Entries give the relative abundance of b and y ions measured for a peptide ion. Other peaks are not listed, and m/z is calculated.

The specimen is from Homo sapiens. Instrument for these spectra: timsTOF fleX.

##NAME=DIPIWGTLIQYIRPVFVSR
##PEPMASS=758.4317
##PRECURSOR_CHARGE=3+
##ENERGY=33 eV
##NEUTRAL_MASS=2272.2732
m/z (Th), RelativeIntensity, ion
326.171, 33, b3
439.255, 42, b4
625.334, 32, b5
689.404, 60, y11²⁺
745.946, 38, y12²⁺
824.980, 59, y14²⁺
918.020, 100, y15²⁺
974.562, 14, y16²⁺
1023.088, 37, y17²⁺

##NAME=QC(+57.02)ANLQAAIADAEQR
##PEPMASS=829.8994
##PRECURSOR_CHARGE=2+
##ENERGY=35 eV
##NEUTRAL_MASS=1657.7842
m/z (Th), RelativeIntensity, ion
503.257, 85, y4
587.261, 45, b5
618.284, 34, y5
689.321, 79, y6
715.319, 81, b6
802.405, 84, y7
873.442, 69, y8
944.480, 39, y9
970.477, 100, b9
1072.538, 51, y10
1299.665, 19, y12

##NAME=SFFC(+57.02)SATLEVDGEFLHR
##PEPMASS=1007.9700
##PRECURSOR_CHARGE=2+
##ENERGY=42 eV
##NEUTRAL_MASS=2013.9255
m/z (Th), RelativeIntensity, ion
629.239, 52, b5
758.394, 64, y6
801.324, 47, b7
873.421, 77, y7
914.408, 29, b8
972.490, 73, y8
1101.532, 40, y9
1142.519, 100, b10
1214.616, 52, y10
1257.546, 90, b11

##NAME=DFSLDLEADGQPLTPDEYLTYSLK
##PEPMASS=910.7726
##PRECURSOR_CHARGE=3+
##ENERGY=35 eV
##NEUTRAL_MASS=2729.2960
m/z (Th), RelativeIntensity, ion
350.135, 40, b3
463.219, 66, b4
578.246, 100, b5
611.340, 77, y5
614.808, 28, y10²⁺
665.332, 94, y11²⁺
691.330, 54, b6
724.424, 54, y6
770.401, 43, y13²⁺
820.372, 79, b7
887.487, 46, y7
891.409, 39, b8
1006.436, 40, b9
1020.494, 49, y18²⁺
1063.458, 35, b10
1077.036, 35, y19²⁺
1191.516, 48, b11
1228.610, 42, y10
1234.608, 72, y22²⁺
1329.657, 44, y11
1539.794, 29, y13

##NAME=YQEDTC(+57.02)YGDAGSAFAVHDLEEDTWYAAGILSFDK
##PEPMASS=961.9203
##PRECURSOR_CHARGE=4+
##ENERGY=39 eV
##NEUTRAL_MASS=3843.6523
m/z (Th), RelativeIntensity, ion
409.208, 34, y3
496.240, 44, y4
542.787, 100, y10²⁺
609.324, 46, y5
686.351, 83, y12²⁺
722.408, 55, y6
779.430, 60, y7
797.277, 24, b6
850.467, 23, y8
921.504, 11, y9
936.878, 67, b17²⁺
960.340, 41, b7
1084.567, 50, y10
1115.455, 55, b20²⁺
1132.389, 46, b9
1203.426, 57, b10
1237.490, 55, b22²⁺
1270.647, 9, y11
1288.014, 56, b23²⁺
1321.624, 9, y24²⁺
1381.053, 75, b24²⁺
1562.133, 47, b28²⁺

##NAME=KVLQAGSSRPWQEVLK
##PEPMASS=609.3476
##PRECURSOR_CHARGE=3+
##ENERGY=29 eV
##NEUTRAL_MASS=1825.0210
m/z (Th), RelativeIntensity, ion
228.171, 43, b2
341.255, 36, b3
464.272, 46, b9²⁺
488.308, 21, y4
540.350, 25, b5
615.336, 31, y10²⁺
643.846, 39, y11²⁺
669.867, 34, b12²⁺
679.365, 33, y12²⁺
684.404, 29, b7
734.389, 45, b13²⁺
743.394, 36, y13²⁺
783.923, 19, b14²⁺
799.936, 100, y14²⁺
840.465, 26, b15²⁺
849.470, 24, y15²⁺
899.499, 28, y7
1357.722, 18, y12

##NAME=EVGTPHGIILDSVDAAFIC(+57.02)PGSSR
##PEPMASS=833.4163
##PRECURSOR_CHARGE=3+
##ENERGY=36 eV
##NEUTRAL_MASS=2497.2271
m/z (Th), RelativeIntensity, ion
229.118, 13, b2
387.187, 15, b4
388.690, 40, y7²⁺
462.224, 23, y8²⁺
497.742, 18, y9²⁺
503.257, 35, y5
533.261, 41, y10²⁺
566.803, 29, b11²⁺
590.774, 22, y11²⁺
610.320, 42, b12²⁺
659.854, 23, b13²⁺
663.288, 100, y6
717.367, 58, b14²⁺
752.886, 27, b15²⁺
776.372, 98, y7
788.404, 44, b16²⁺
791.405, 24, b8
861.938, 30, b17²⁺
904.489, 41, b9
918.481, 20, b18²⁺
923.440, 47, y8
994.477, 9, y9
998.496, 15, b19²⁺
1017.573, 22, b10
1065.515, 10, y10
1132.600, 18, b11
1135.565, 22, y22²⁺
1180.542, 42, y11
1279.610, 10, y12
1318.700, 24, b13
1481.669, 21, y14
1575.801, 6, b16

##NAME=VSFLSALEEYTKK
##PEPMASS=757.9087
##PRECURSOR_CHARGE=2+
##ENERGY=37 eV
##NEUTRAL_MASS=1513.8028
m/z (Th), RelativeIntensity, ion
334.176, 48, b3
376.255, 31, y3
447.260, 40, b4
539.319, 54, y4
605.329, 48, b6
668.361, 31, y5
718.413, 23, b7
797.404, 100, y6
910.488, 91, y7
981.525, 43, y8
1068.557, 74, y9
1181.641, 18, y10

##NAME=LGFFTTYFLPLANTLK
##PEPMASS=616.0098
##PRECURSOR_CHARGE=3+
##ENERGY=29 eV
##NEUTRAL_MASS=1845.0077
m/z (Th), RelativeIntensity, ion
378.734, 57, y7²⁺
435.276, 28, y8²⁺
475.287, 29, y4
546.325, 34, y5
659.409, 25, y6
667.345, 12, b6
756.461, 100, y7
830.408, 38, b7
869.545, 14, y8
1016.614, 30, y9
1179.677, 27, y10

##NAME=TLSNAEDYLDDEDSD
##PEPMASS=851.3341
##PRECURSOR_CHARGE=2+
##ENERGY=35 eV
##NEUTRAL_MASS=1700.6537
m/z (Th), RelativeIntensity, ion
302.171, 53, b3
336.104, 94, y3
465.146, 76, y4
487.251, 64, b5
580.173, 51, y5
616.294, 70, b6
695.200, 100, y6
731.321, 74, b7
808.284, 26, y7
894.384, 58, b8
971.348, 63, y8
1007.468, 71, b9
1086.375, 76, y9
1122.495, 35, b10
1215.417, 21, y10
1237.522, 24, b11